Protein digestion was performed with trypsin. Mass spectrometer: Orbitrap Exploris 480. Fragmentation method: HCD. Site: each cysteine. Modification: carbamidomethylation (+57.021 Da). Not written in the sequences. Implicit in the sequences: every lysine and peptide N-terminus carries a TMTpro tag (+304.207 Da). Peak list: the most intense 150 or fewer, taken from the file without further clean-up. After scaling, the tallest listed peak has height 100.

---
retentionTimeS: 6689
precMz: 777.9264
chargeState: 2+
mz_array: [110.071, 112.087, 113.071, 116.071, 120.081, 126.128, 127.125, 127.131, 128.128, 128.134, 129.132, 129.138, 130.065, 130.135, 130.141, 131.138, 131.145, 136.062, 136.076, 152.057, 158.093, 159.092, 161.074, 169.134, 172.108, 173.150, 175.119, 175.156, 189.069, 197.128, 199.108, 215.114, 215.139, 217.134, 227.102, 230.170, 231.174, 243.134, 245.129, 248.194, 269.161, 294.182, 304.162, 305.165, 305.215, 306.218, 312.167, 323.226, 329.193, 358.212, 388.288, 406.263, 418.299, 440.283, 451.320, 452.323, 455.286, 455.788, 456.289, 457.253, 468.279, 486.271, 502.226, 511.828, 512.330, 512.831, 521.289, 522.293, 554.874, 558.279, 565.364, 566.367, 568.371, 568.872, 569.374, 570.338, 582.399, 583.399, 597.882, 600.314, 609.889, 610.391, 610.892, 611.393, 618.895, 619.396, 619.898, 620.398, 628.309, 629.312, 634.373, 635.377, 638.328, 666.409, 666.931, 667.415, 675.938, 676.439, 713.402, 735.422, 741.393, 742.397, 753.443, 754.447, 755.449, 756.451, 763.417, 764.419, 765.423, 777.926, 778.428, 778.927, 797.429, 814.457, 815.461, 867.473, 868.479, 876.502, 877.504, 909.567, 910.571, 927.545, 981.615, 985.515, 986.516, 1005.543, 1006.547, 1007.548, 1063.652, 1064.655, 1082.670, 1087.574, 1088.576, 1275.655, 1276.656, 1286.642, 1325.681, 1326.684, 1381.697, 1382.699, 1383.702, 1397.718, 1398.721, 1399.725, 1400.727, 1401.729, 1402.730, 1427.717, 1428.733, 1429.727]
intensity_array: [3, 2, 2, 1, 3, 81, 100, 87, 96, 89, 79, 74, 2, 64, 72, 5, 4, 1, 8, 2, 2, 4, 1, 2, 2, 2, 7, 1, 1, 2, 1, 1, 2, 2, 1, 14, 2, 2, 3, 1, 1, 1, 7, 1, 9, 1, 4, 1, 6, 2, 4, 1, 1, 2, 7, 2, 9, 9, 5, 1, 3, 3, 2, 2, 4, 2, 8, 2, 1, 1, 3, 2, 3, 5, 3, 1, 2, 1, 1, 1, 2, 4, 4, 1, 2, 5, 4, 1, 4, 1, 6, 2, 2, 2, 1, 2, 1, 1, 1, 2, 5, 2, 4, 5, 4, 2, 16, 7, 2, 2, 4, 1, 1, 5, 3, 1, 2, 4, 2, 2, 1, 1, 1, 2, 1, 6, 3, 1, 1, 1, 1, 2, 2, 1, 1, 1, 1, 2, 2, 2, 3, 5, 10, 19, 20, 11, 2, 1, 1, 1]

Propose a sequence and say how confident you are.
YCLPFLQPGR
How sure: 0.99

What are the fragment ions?
175.12 [y1], 329.19 [y3], 457.25 [y4], 570.34 [y5], 814.46 [y7], 927.55 [y8], 1087.57 [y9], 468.28 [b1], 628.31 [b2], 741.39 [b3], 985.52 [b5], 158.09 [y1-NH3], 215.11 [y2-NH3], 312.17 [y3-NH3], 797.43 [y7-NH3], 440.28 [a1], 600.31 [a2], 713.40 [a3], 777.93 [precursor²⁺], 112.09 [immonium R-NH3], 120.08 [immonium F], 136.08 [immonium Y], 305.22 [cleaved tag], 126.13 [reporter ion], 127.13 [reporter ion], 127.13 [reporter ion], 128.13 [reporter ion], 128.13 [reporter ion], 129.13 [reporter ion], 129.14 [reporter ion], 130.14 [reporter ion], 130.14 [reporter ion], 131.14 [reporter ion], 131.15 [reporter ion], 306.22 [cleaved tag isotope], 629.31 [b2 isotope], 742.40 [b3 isotope], 778.43 [precursor²⁺ isotope], 778.93 [precursor²⁺ 2nd isotope], 815.46 [y7 isotope], 986.52 [b5 isotope], 1088.58 [y9 isotope]

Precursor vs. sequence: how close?
Theory gives m/z 777.9247; the error is then +2.1 ppm.

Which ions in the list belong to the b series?
b1, b2, b3 and b5.